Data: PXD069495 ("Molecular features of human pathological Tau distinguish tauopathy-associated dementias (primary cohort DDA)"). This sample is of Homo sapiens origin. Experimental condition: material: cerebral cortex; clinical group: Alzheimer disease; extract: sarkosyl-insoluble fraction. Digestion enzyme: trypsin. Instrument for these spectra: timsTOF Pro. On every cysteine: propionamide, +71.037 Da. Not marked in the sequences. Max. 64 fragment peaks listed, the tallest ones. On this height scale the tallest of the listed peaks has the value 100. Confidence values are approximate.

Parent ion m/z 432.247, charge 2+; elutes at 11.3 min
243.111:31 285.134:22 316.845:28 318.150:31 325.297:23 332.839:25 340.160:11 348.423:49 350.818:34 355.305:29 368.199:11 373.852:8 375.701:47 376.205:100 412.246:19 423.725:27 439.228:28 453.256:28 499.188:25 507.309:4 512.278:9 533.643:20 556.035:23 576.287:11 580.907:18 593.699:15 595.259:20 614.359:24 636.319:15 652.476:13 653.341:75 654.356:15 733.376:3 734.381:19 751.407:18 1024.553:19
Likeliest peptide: IPNGGHIR
Confidence: firm, 98%
Close rivals: none
Elemental formula: C37H62N14O10
Calculated mass: 862.4773 Da
Bonds covered: 4 of 7
Protein's organism: Homo sapiens
Observed mass: 862.479 Da
Specificity: one end was not made by the enzyme
Annotation: 375.70 y7++ | 423.73 prec-NH3++ | 439.23 b5 | 576.29 b6 | 636.32 y6-NH3 | 653.34 y6 | 733.38 y7-NH3